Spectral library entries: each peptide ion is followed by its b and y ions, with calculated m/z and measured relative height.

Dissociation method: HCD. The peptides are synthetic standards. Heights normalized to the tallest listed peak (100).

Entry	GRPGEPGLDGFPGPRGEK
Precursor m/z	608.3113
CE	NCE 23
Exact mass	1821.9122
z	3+
147.113 ... 7 y1; 214.130 ... 4 b2; 370.706 ... 72 y7(2+); 382.706 ... 8 b8(2+); 440.220 ... 8 b9(2+)
444.240 ... 4 y8(2+); 468.730 ... 19 b10(2+); 472.751 ... 43 y9(2+); 497.247 ... 19 b5; 530.265 ... 7 y10(2+)
542.265 ... 54 b11(2+); 590.791 ... 6 b12(2+); 594.299 ... 7 b6; 619.302 ... 3 b13(2+); 643.352 ... 8 y6
651.321 ... 6 b7; 663.844 ... 17 y13(2+); 740.405 ... 100 y7; 764.405 ... 6 b8; 805.402 ... 16 y16(2+)
838.911 ... 14 b17(2+); 879.432 ... 23 b9; 887.473 ... 3 y8; 936.453 ... 24 b10; 944.495 ... 4 y9
1059.522 ... 8 y10; 1083.522 ... 28 b11

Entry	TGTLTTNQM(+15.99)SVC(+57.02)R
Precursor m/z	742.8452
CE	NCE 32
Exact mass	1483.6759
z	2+
159.076 ... 21 b2; 175.119 ... 35 y1; 260.124 ... 86 b3; 335.150 ... 33 y2; 373.208 ... 12 b4
434.218 ... 8 y3; 474.256 ... 7 b5; 506.221 ... 6 y8(2+); 521.250 ... 29 y4; 668.285 ... 34 y5
796.344 ... 27 y6; 910.387 ... 58 y7; 1011.435 ... 92 y8; 1112.482 ... 100 y9; 1225.566 ... 21 y10

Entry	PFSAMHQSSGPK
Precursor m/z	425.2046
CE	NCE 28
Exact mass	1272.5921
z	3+
147.113 ... 19 y1; 244.166 ... 7 y2; 245.128 ... 11 b2; 301.187 ... 7 y3; 336.152 ... 12 b6(2+)
370.688 ... 42 y7(2+); 400.181 ... 5 b7(2+); 403.198 ... 14 b4; 436.208 ... 19 y8(2+); 471.727 ... 21 y9(2+)
475.251 ... 27 y5; 515.243 ... 85 y10(2+); 588.777 ... 100 y11(2+); 603.310 ... 25 y6; 740.369 ... 22 y7

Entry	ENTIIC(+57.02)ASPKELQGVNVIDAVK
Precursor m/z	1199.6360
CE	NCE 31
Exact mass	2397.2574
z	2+
147.113 ... 17 y1; 244.093 ... 14 b2; 246.181 ... 16 y2; 317.218 ... 48 y3; 345.140 ... 63 b3
432.245 ... 38 y4; 458.225 ... 62 b4; 545.329 ... 31 y5; 571.309 ... 22 b5; 644.398 ... 11 y6
731.339 ... 10 b6; 755.435 ... 16 y14(2+); 758.441 ... 28 y7; 771.385 ... 9 b14(2+); 798.951 ... 6 y15(2+)
802.376 ... 8 b7; 820.919 ... 8 b15(2+); 834.470 ... 6 y16(2+); 857.509 ... 6 y8; 877.941 ... 27 b16(2+)
889.408 ... 11 b8; 914.485 ... 62 y17(2+); 927.475 ... 43 b17(2+); 971.027 ... 51 y18(2+); 1027.569 ... 23 y19(2+)
1041.530 ... 9 b19(2+); 1042.589 ... 17 y10; 1077.049 ... 12 b20(2+); 1078.093 ... 19 y20(2+); 1126.583 ... 6 b21(2+)
1135.115 ... 6 y21(2+); 1155.673 ... 21 y11; 1243.599 ... 14 b11; 1284.716 ... 14 y12; 1356.683 ... 12 b12
1412.811 ... 7 y13; 1484.741 ... 14 b13; 1509.864 ... 100 y14; 1541.763 ... 4 b14; 1596.896 ... 54 y15
1640.831 ... 14 b15; 1667.933 ... 28 y16; 1754.874 ... 8 b16; 1827.963 ... 45 y17; 1853.943 ... 5 b17
1941.047 ... 17 y18; 1967.027 ... 7 b18

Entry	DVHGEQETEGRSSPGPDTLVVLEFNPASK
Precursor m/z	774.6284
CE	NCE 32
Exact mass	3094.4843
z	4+
147.113 ... 23 y1; 234.145 ... 10 y2; 352.162 ... 28 b3; 402.235 ... 78 y4; 453.240 ... 10 y8(2+)
516.278 ... 25 y5; 538.226 ... 10 b5; 627.273 ... 66 b18(3+); 663.346 ... 67 y6; 666.284 ... 10 b6
697.991 ... 14 b20(3+); 706.805 ... 32 b13(2+); 783.843 ... 43 b15(2+); 792.389 ... 86 y7; 889.882 ... 42 b17(2+)
905.473 ... 88 y8; 940.406 ... 100 b18(2+); 996.948 ... 100 b19(2+); 1004.541 ... 71 y9; 1046.483 ... 80 b20(2+)
1096.017 ... 24 b21(2+); 1103.609 ... 19 y10; 1412.604 ... 13 b13

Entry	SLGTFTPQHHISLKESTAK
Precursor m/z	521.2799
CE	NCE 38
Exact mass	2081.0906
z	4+
147.113 ... 56 y1; 201.123 ... 76 b2; 218.150 ... 22 y2; 258.145 ... 6 b3; 319.198 ... 20 y3
406.230 ... 41 y4; 432.245 ... 5 y8(2+); 488.787 ... 5 y9(2+); 492.604 ... 23 y13(3+); 535.272 ... 32 y5
557.317 ... 28 y10(2+); 625.846 ... 52 y11(2+); 663.367 ... 25 y6; 738.402 ... 100 y13(2+); 776.451 ... 16 y7
788.926 ... 29 y14(2+); 862.460 ... 14 y15(2+); 863.483 ... 85 y8; 976.567 ... 47 y9; 1113.626 ... 41 y10
1250.685 ... 16 y11

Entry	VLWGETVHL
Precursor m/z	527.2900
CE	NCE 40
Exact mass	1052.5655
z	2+
132.102 ... 3 y1; 213.160 ... 13 b2; 269.161 ... 100 y2; 368.229 ... 9 y3; 421.214 ... 1 y7(2+)
456.261 ... 1 b4; 469.277 ... 7 y4; 598.320 ... 3 y5; 655.341 ... 31 y6; 841.420 ... 23 y7
954.504 ... 1 y8

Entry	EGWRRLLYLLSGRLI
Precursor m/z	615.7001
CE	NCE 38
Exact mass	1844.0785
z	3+
132.102 ... 48 y1; 245.186 ... 12 y2; 343.180 ... 22 b5(2+); 456.264 ... 25 b7(2+); 458.309 ... 19 y4
545.341 ... 100 y5; 594.338 ... 15 b9(2+); 650.880 ... 20 b10(2+); 658.425 ... 100 y6; 722.907 ... 20 b12(2+)
771.509 ... 50 y7; 934.572 ... 40 y8

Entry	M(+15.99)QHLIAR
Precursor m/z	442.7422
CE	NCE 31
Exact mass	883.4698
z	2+
175.119 ... 32 y1; 246.156 ... 19 y2; 276.101 ... 12 b2; 305.195 ... 65 y5(2+); 359.240 ... 40 y3
413.160 ... 14 b3; 472.324 ... 66 y4; 526.244 ... 5 b4; 609.383 ... 100 y5; 639.328 ... 4 b5
737.442 ... 11 y6

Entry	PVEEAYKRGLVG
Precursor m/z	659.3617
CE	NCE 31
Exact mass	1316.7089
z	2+
175.108 ... 6 y2; 197.128 ... 49 b2; 326.171 ... 33 b3; 432.259 ... 5 y8(2+); 455.214 ... 10 b4
496.780 ... 12 y9(2+); 501.314 ... 13 y5; 526.251 ... 14 b5; 561.301 ... 39 y10(2+); 572.311 ... 20 b10(2+)
610.835 ... 35 y11(2+); 621.846 ... 25 b11(2+); 629.409 ... 15 y6; 689.314 ... 3 b6; 792.473 ... 38 y7
863.510 ... 45 y8; 992.552 ... 45 y9; 1121.595 ... 100 y10; 1220.663 ... 15 y11

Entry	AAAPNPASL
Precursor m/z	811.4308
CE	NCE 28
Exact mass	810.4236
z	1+
132.102 ... 1 y1; 143.081 ... 1 b2; 214.119 ... 3 b3; 219.134 ... 4 y2; 290.171 ... 1 y3
311.171 ... 4 b4; 387.224 ... 100 y4; 425.214 ... 17 b5; 501.267 ... 6 y5; 522.267 ... 8 b6
593.304 ... 18 b7; 598.320 ... 92 y6; 669.357 ... 22 y7; 680.336 ... 9 b8; 740.394 ... 1 y8

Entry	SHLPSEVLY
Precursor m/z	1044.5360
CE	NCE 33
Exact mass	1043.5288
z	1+
225.098 ... 80 b2; 295.165 ... 4 y2; 338.182 ... 100 b3; 522.267 ... 2 b5; 523.276 ... 1 y4
651.310 ... 17 b6; 707.361 ... 34 y6; 750.378 ... 30 b7; 820.445 ... 8 y7; 863.462 ... 13 b8